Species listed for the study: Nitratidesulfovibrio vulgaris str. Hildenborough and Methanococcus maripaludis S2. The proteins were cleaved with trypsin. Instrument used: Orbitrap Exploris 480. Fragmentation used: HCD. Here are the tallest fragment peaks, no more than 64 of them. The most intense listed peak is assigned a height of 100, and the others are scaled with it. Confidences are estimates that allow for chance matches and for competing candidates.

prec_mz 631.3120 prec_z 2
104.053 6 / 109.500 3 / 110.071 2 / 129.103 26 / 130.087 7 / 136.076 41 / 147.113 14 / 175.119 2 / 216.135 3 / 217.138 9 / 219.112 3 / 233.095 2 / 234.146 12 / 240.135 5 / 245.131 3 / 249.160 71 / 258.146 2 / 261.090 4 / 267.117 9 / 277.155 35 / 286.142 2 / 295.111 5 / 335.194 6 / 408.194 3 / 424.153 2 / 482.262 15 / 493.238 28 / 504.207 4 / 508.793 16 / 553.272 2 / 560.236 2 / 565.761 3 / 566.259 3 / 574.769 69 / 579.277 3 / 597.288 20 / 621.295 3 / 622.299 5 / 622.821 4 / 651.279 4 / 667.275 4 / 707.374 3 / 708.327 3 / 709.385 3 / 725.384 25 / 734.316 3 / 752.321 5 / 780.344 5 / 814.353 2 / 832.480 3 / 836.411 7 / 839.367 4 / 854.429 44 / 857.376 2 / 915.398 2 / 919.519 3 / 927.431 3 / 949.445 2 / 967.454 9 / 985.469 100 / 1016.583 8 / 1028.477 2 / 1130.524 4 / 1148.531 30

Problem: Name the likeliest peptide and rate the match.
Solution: IYMEKDFTSK, probability 99%

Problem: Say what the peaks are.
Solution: 104.053 -> imm. M | 129.103 -> y1-H2O | 130.087 -> y1-NH3 | 136.076 -> imm. Y | 147.113 -> y1 | 216.135 -> y2-H2O | 233.095 -> int ME-CO | 234.146 -> y2 | 240.135 -> int EK-H2O | 249.160 -> a2 | 258.146 -> int EK | 261.090 -> int ME | 267.117 -> int YM-CO | 277.155 -> b2 | 295.111 -> int YM | 335.194 -> y3 | 408.194 -> b3 | 424.153 -> int YME | 482.262 -> y4 | 493.238 -> y8++ | 565.761 -> y9-H2O++ | 566.259 -> y9-NH3++ | 574.769 -> y9++ | 579.277 -> y5-H2O | 597.288 -> y5 | 707.374 -> y6-H2O | 725.384 -> y6 | 836.411 -> y7-H2O | 854.429 -> y7 | 927.431 -> b7 | 967.454 -> y8-H2O | 985.469 -> y8 | 1028.477 -> b8 | 1130.524 -> y9-H2O | 1148.531 -> y9

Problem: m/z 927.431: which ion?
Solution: m/z 927.431 is due to b7, that is, the first 7 residues (IYMEKDF), charge 1+.

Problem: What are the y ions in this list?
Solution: y1, y2, y3, y4, y5, y6, y7, y8 and y9.